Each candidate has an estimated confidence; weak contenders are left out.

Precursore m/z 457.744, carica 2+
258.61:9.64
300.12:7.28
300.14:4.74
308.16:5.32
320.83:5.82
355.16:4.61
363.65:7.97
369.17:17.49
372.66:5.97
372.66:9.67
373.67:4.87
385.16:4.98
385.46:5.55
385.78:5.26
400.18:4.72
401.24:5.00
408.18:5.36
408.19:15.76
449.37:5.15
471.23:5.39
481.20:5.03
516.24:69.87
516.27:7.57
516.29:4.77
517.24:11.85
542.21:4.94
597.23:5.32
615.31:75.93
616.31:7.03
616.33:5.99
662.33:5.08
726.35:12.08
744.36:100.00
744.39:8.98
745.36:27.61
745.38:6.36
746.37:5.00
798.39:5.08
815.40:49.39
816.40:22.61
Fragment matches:
y3 369.17
y4 516.24
y4++ 258.61
y5 615.31
y5++ 308.16
y6 744.36
y6++ 372.66
y7 815.40
y7++ 408.19
b3 300.12
y6-H2O 726.35
y7-NH3 798.39
y5 isotope 616.31
y7 isotope 816.40
Possible peptides: {"VAEVFHGR": "99%"}
PTMs: none | Theoretical neutral mass: 913.4770 Da | Matched intensity: 70% | Precursor neutral mass: 913.473 Da | Stretches of unproven order: H6-R8

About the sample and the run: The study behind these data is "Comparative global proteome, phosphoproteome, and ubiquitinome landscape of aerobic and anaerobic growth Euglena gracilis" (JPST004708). The analysed material came from Euglena gracilis. Experimental condition: strain: NIES-48; material: cells; treatment: anaerobic (sealed, dark, no shaking, 2 days); medium: nitrogen-free modified Cramer-Myers medium pH 3.5; extract: K-epsilon-GG ubiquitin remnant peptide enrichment; method: timsTOF HT, 60 min gradient, DDA. The proteins were cleaved with trypsin. Low-resolution MS/MS; allow 0.5 m/z on fragment masses.